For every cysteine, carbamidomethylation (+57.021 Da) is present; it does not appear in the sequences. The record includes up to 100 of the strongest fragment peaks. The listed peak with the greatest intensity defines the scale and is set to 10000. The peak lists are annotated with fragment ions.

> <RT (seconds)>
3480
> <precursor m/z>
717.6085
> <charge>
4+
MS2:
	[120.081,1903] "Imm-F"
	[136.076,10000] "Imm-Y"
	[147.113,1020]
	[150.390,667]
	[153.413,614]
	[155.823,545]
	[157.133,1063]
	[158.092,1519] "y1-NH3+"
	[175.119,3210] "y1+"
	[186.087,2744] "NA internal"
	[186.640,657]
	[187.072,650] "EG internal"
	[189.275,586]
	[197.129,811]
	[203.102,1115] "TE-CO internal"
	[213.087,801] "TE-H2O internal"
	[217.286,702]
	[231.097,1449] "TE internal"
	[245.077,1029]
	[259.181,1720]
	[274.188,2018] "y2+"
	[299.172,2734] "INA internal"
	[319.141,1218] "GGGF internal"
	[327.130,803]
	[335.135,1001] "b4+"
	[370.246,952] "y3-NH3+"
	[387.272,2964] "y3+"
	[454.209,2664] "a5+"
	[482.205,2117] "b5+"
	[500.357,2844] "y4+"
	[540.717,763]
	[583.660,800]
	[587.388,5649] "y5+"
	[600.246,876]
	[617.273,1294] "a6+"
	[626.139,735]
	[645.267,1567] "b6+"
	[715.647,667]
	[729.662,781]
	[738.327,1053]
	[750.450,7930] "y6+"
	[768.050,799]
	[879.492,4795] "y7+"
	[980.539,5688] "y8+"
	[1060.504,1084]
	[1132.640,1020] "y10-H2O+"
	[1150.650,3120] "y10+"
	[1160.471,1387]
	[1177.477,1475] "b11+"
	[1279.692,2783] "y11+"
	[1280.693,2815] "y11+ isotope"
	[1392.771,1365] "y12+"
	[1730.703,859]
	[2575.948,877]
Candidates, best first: {"YGGGFYSTQDTINAIEGLTEYSLLVR": "99%"}
Molecular formula: C129H195N31O43; Mass error: +0.8 ppm; Observed mass: 2866.405 Da

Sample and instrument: Protease: trypsin. Spectra from Q Exactive.